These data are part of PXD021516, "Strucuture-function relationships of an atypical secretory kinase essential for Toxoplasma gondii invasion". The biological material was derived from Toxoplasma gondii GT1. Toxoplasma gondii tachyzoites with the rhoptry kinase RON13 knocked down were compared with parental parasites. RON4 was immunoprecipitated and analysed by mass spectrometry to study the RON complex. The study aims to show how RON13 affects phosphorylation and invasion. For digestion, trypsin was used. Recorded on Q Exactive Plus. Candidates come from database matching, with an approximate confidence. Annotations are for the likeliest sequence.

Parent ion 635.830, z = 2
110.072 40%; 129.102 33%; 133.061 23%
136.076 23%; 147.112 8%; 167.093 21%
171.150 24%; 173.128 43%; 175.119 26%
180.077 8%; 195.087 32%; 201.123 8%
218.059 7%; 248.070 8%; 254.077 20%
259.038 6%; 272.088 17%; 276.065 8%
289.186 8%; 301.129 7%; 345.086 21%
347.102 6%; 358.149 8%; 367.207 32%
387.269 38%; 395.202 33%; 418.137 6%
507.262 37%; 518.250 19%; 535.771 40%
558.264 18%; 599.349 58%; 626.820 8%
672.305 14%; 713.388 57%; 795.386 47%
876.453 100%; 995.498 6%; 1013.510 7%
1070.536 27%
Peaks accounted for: y1 +R (175.119); y3 +VI (387.269); y5 +PD (599.349); y6 +N (713.388); y7 +Y (876.453); y8 +H (1013.510); y8^2 (507.262); y9 +G (1070.536); y9^2 (535.771); b2 +SL (201.123); b4 +GH (395.202); b5 +Y (558.264); b6 +N (672.305); y8-H2O (995.498); a2 (173.128); a4 (367.207); precursor-H2O^2 (626.820); int GH-CO (167.093); int GH (195.087); int HY (301.129); int GHY (358.149); immonium H (110.072); immonium Y (136.076)
Peptide call: SLGHYNPDVIR
Probability correct: 99%
Also possible: none in contention
Mods: none | Calculated mass: 1269.6466 Da | Intensity explained: 72% | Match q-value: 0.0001 | Protein match: Putative peptidase M16, alpha subunit (TGGT1_202680, A0A125YN38) | Position in protein: 290-300 | Organism: Toxoplasma gondii